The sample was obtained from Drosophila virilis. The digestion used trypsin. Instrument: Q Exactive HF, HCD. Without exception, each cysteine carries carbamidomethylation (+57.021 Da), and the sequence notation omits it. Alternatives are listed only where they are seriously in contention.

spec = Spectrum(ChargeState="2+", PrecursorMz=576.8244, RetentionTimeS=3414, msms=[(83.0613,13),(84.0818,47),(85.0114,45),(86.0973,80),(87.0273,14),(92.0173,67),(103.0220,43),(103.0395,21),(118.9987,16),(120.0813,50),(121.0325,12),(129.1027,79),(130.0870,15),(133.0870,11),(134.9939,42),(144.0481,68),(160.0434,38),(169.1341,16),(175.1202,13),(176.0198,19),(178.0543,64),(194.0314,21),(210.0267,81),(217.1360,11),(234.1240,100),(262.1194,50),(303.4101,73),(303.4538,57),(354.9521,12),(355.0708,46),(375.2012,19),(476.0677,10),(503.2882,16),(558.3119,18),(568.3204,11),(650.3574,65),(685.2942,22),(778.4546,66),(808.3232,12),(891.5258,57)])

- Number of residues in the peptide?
  9 residues long.

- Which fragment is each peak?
  778.4546 -> y6, 891.5258 -> y7 +L, 262.1194 -> b2 +NF, 375.2012 -> b3 +L, 503.2882 -> b4 +K, 650.3574 -> b5 +F, 129.1027 -> y1-H2O, 130.0870 -> y1-NH3, 234.1240 -> a2, 568.3204 -> parent-NH3++, 84.0818 -> imm. K-NH3, 86.0973 -> imm. L/I, 120.0813 -> imm. F

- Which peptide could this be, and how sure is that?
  {"NFLKFINEK": "95%"}

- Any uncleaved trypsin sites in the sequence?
  Total missed: 1 (after K4).

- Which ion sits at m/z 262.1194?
  For m/z 262.1194, the assignment is b2: the first 2 residues (NF), charge 1+.

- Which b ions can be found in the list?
  b2, b3, b4 and b5.

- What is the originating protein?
  Uncharacterized protein, isoform A (Dvir\GJ13096, B4LEZ0), residues 516 to 524.